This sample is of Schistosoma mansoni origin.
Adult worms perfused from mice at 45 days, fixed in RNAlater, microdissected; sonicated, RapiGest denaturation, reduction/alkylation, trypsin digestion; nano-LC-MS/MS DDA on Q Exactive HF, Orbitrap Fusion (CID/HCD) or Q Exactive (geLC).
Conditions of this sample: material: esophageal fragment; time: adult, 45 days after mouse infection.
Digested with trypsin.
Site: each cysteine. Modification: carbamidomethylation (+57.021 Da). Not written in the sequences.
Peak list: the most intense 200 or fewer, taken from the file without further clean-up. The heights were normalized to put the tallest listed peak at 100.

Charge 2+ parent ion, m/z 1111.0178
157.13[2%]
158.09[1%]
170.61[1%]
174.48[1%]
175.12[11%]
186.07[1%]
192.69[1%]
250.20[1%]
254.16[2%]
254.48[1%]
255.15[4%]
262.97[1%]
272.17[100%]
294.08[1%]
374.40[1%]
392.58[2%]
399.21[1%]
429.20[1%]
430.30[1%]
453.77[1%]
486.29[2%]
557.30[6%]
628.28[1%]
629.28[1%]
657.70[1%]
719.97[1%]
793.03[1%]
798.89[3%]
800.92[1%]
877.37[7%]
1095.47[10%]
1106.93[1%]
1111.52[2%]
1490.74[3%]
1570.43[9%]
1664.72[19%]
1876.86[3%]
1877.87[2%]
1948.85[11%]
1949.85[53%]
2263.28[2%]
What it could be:
- LSAGDAEYCLQNM(ox)PVLNGPR (prob. 0.60)
Precursor neutral mass: 2220.021 Da
Interpreted peaks:
  158.09 y1-NH3
  175.12 y1
  254.16 y2-H2O
  255.15 y2-NH3
  272.17 y2
  1949.85 b18